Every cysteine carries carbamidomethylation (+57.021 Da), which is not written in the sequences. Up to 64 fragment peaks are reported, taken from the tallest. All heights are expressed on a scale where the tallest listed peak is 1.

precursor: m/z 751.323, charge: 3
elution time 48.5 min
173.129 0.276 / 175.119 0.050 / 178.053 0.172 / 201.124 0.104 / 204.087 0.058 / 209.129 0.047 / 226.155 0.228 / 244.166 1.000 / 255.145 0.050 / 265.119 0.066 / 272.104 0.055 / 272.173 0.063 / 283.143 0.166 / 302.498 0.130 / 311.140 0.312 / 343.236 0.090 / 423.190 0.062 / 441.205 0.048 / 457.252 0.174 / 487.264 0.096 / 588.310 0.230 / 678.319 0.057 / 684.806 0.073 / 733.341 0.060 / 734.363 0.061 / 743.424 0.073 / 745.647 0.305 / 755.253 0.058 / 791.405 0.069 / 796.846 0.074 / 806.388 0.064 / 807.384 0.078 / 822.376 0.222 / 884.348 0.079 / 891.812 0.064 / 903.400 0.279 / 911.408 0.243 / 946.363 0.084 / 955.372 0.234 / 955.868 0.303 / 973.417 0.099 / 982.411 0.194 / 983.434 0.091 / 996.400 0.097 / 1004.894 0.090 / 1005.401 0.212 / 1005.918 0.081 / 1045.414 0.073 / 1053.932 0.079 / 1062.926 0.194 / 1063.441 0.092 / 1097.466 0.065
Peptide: KCSYTEDAQCIDGTIEVPK, carrying a calcium ion in place of two protons (+37.947 Da) at an undetermined site (0.40)
Assignments:
244.17	y2+
745.65	precursor-NH3+++
955.37	b8+
226.16	y2-H2O+
1005.40	b17++ iso1
982.41	y17++
973.42	y17-H2O++
996.40	b17-NH3++
1004.89	b17++
343.24	y3+
946.36	b16-H2O++
1053.93	y18-NH3++
884.35	b7+
684.81	y12++
743.42	y7+
755.25	b12++
272.10	b2-NH3+

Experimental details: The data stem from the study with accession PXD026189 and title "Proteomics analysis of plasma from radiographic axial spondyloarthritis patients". The sample analysed here came from Homo sapiens. Plasma proteomics of biologic-naive axial spondyloarthritis patients before and during treatment with the TNF inhibitor adalimumab, sampled at baseline, day 3-5, week 2 and week 14. Patients were classified as responders or non-responders by ASAS20 at week 14 to find markers of treatment effect and response. Recorded for this sample: material: depleted plasma; treatment: adalimumab; clinical group: axial spondyloarthritis, non-responder. Proteins were cut into peptides with trypsin. Note that the instrument was Q Exactive HF.